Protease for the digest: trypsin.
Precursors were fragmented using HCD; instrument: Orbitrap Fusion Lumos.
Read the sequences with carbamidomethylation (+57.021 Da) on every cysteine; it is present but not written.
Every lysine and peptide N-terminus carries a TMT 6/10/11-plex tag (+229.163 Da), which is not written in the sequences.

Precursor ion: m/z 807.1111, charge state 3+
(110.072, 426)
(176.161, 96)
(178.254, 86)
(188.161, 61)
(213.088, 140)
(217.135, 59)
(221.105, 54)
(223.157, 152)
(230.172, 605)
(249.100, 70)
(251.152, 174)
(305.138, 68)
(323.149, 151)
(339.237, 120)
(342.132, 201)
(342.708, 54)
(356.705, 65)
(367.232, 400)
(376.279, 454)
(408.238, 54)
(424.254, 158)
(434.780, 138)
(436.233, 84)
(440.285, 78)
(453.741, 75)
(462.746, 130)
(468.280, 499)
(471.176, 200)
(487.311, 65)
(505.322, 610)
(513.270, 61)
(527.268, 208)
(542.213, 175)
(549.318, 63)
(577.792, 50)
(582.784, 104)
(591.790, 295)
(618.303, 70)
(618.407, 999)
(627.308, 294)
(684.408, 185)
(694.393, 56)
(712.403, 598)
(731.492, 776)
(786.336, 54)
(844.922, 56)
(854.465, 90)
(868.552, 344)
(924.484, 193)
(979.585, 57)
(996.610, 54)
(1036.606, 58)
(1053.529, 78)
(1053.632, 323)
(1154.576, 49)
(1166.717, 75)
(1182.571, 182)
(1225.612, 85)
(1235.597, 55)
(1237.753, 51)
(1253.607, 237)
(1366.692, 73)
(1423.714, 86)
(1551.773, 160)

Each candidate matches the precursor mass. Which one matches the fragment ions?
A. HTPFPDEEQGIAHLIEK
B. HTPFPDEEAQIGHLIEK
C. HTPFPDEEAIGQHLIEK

Selected: C, HTPFPDEEAIGQHLIEK. Matches (b and y ions) = 20 for A, 23 for B and 27 for C.

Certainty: secure
Annotated peaks: 110.072 is imm. H, 213.088 is int PD, 223.157 is int HL-CO, 230.172 is tag ion, 251.152 is int HL, 323.149 is int GQH, 339.237 is a1, 342.132 is int PDE, 356.705 is b4++, 367.232 is b1, 376.279 is y1, 434.780 is y5++, 436.233 is int IGQH, 440.285 is a2, 453.741 is b6-H2O++, 462.746 is b6++, 468.280 is b2, 471.176 is int PDEE, 487.311 is y2-H2O, 505.322 is y2, 527.268 is b7++, 542.213 is int PDEEA, 582.784 is b8-H2O++, 591.790 is b8++, 618.303 is b9-H2O++, 618.407 is y3, 627.308 is b9++, 684.408 is a4, 694.393 is b4-H2O, 712.403 is b4, 731.492 is y4, 844.922 is b13++, 854.465 is y13++, 868.552 is y5, 924.484 is b6, 979.585 is y6-NH3, 996.610 is y6, 1036.606 is y7-NH3, 1053.529 is b7, 1053.632 is y7, 1154.576 is a8, 1166.717 is y8, 1182.571 is b8, 1225.612 is a9, 1235.597 is b9-H2O, 1237.753 is y9, 1253.607 is b9, 1366.692 is b10, 1423.714 is b11, 1551.773 is b12